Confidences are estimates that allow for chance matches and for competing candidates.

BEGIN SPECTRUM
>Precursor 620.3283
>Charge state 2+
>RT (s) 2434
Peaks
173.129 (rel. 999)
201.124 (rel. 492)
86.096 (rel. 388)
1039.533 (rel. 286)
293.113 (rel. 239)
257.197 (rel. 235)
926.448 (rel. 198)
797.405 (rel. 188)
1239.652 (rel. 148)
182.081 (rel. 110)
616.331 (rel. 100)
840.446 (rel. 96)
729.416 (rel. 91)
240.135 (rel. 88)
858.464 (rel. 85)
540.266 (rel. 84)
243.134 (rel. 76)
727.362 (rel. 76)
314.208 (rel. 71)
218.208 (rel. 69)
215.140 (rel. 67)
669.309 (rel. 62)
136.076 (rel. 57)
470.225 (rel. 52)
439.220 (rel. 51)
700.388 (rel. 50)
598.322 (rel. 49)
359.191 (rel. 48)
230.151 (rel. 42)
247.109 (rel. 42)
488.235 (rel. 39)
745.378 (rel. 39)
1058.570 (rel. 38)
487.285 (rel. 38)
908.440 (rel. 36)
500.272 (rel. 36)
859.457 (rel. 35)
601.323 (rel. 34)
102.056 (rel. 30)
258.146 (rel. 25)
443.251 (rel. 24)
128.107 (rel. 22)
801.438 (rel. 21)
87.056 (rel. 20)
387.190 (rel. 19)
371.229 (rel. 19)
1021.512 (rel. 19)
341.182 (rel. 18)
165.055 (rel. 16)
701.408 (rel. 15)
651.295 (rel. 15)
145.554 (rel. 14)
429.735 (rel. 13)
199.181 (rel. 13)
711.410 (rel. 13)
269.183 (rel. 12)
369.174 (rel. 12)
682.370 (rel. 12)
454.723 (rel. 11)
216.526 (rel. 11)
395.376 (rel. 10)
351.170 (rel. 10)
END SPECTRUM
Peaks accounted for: y1 +Y at 182.081 | y3 +KE at 439.220 | y4 +T at 540.266 | y5 +E at 669.309 | y6 +K at 797.405 | y7 +E at 926.448 | y8 +I at 1039.533 | b2 +SI at 201.124 | b3 +I at 314.208 | b4 +E at 443.251 | b6 +KE at 700.388 | b7 +T at 801.438 | b9 +KE at 1058.570 | y2-18 at 293.113 | y5-18 at 651.295 | y7-18 at 908.440 | y7-18^2+ at 454.723 | a2 at 173.129 | precursor at 1239.652 | internal-IE-28 at 215.140 | internal-TK at 230.151 | internal-EK-18 at 240.135 | internal-IE at 243.134 | internal-EK at 258.146 | internal-KET-18 at 341.182 | internal-KET at 359.191 | internal-IEK at 371.229 | internal-EKE at 387.190 | internal-KETK at 487.285 | internal-EKET at 488.235 | internal-IEKE at 500.272 | immonium L/I at 86.096 | immonium E at 102.056 | immonium Y at 136.076
Ranked matches:
1. SIIEKETKEY - 99%
Molecular formula: C55H90N12O20
Precursor error: +2.1 ppm
Explained intensity: 77%
Bonds covered: 7 of 9
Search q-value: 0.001
Protein match: Lanosterol 14-alpha demethylase (CYP51A1, Q16850)
Protein positions: 179-188
Precursor neutral mass: 1238.642 Da

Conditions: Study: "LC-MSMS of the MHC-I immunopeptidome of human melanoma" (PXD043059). Source organism: Homo sapiens. The sample: extract: MHC class I immunoprecipitated peptides. Digestion protocol: none (no protease). Instrument | orbitrap.